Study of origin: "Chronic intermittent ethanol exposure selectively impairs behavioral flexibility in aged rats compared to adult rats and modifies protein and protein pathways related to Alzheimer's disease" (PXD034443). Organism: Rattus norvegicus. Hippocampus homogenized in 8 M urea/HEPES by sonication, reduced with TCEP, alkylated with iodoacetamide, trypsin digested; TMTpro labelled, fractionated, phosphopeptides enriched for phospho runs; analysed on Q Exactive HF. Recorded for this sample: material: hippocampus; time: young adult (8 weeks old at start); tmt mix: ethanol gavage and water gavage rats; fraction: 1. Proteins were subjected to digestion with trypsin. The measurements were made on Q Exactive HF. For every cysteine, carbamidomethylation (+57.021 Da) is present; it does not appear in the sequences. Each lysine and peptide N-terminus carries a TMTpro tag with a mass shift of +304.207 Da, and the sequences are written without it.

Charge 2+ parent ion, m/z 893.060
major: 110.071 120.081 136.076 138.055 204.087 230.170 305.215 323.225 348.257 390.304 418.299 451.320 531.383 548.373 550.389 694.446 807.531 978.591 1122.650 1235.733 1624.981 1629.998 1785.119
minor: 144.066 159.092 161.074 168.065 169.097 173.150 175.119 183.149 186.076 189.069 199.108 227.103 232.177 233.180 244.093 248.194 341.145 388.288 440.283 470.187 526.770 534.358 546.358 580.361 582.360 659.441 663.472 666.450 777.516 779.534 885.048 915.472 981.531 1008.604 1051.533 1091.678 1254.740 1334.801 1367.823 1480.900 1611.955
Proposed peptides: {"ILYISNNLVK": "99%"}
Modified residues: only the fixed ones
Chemical formula: C71[13C]14H143N15[15N]4O21
Theoretical neutral mass: 1784.1057 Da
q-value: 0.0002
From protein: Dynein axonemal light chain 1 (Dnal1, A0A096MJZ0)
Species: Rattus norvegicus
Ions assigned: 451.320 is y1, 550.389 is y2, 663.472 is y3, 777.516 is y4, 978.591 is y6, 1091.678 is y7, 1254.740 is y8, 1367.823 is y9, 418.299 is b1, 531.383 is b2, 694.446 is b3, 807.531 is b4, 1008.604 is b6, 1122.650 is b7, 1235.733 is b8, 1334.801 is b9, 390.304 is a1, 666.450 is a3, 779.534 is a4, 1785.119 is precursor, 136.076 is Y immonium, 305.215 is tag ion